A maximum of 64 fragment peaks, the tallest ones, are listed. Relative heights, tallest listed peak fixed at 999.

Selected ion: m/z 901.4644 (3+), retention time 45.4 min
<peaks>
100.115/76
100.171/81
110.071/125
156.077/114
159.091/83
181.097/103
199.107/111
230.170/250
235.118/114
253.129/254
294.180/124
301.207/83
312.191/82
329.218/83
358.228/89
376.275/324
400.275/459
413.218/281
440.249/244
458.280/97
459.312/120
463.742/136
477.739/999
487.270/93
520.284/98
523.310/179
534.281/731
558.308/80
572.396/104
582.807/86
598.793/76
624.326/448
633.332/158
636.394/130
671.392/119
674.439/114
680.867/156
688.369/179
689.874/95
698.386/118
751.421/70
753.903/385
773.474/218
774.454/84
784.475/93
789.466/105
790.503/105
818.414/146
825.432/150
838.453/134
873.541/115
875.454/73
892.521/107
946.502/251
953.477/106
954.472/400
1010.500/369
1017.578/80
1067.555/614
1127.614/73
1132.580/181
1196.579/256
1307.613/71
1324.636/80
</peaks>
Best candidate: [+229.1629]-IDTEHELPTLQWGDSDIM[+15.9949]K[+229.1629], confident
Elemental formula: C113[13C]8H190N26[15N]2O39S | Precursor mass error: +1.4 ppm | Order taken from the database: I1-D2, T3-E4
Fragment matches: {"imm(H)": 110.071, "imm(W)": 159.091, "int(PT-H2O)": 181.097, "int(PT)": 199.107, "cleaved tag": 230.170, "int(LPT-H2O)": 294.180, "int(LPT)": 312.191, "y1+": 376.275, "b5++": 413.218, "int(PTLQ)": 440.249, "b2+": 458.280, "y2-CH4SO+": 459.312, "b6++": 477.739, "y2+": 523.310, "b7++": 534.281, "y3-CH4SO+": 572.396, "b8++": 582.807, "y8++": 598.793, "b9-H2O++": 624.326, "b9++": 633.332, "y3+": 636.394, "b10-H2O++": 680.867, "b4+": 688.369, "b10++": 689.874, "y4+": 751.421, "b11++": 753.903, "y5-CH4SO+": 774.454, "y12++": 818.414, "b5+": 825.432, "y5+": 838.453, "b13++": 875.454, "y7-CH4SO+": 946.502, "y6+": 953.477, "b6+": 954.472, "y7+": 1010.500, "b7+": 1067.555, "y8-CH4SO+": 1132.580, "y8+": 1196.579, "y9-NH3+": 1307.613, "y9+": 1324.636}
Probably mixed in: [+229.1629]-QEALLLDDINAK[+229.1629] (2+), giving b2+ 487.270, b3+ 558.308, b4+ 671.392, y4+ 674.439, b5+ 784.475, y5+ 789.466, y7+ 1017.578, b8+ 1127.614

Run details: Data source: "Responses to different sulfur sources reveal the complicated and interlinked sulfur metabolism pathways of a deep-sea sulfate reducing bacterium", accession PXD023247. The sample originates from Oceanidesulfovibrio marinus. Recorded for this sample: run type: fraction series; strain: CS1; material: cells. Proteolytic enzyme: trypsin. Spectra were acquired by HCD fragmentation; the instrument was Q Exactive Plus.